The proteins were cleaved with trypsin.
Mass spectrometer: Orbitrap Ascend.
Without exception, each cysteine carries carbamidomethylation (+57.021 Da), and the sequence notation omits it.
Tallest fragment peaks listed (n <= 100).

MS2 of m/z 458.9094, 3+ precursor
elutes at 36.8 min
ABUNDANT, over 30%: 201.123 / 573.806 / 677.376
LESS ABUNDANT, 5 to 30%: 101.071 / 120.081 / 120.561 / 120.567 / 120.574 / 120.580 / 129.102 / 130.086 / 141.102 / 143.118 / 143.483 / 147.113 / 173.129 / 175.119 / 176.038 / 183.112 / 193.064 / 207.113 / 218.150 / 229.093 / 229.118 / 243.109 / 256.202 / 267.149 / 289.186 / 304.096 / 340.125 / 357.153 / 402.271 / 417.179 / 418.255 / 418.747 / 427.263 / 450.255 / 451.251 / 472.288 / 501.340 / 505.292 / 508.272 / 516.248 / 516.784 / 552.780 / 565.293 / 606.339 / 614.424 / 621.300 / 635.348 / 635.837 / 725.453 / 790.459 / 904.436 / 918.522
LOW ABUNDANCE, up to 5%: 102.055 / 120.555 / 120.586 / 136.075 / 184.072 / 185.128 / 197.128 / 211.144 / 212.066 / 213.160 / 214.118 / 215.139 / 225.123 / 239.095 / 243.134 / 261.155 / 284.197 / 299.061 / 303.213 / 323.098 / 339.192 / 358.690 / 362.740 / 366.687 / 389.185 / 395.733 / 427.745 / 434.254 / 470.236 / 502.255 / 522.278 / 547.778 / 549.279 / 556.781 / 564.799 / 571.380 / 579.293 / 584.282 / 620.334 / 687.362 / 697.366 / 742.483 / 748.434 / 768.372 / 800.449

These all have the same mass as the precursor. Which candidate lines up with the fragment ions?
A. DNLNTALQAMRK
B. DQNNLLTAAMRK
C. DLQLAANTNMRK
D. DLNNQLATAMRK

Chosen: D (DLNNQLATAMRK). A count of matched b and y ions gives 6 for A, 8 for B, 5 for C and 13 for D.

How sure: 0.99
Annotated peaks: 101.071 imm. Q, 129.102 y1-H2O, 130.086 y1-NH3, 147.113 y1, 201.123 a2, 229.118 b2, 303.213 y2, 339.192 y6 2+, 357.153 internal NNQ, 395.733 y7 2+, 434.254 y3, 451.251 y8-NH3 2+, 470.236 internal LNNQ, 505.292 y4, 508.272 y9-NH3 2+, 516.784 y9 2+, 564.799 y10-H2O 2+, 565.293 y10-NH3 2+, 573.806 y10 2+, 606.339 y5, 677.376 y6, 790.459 y7, 918.522 y8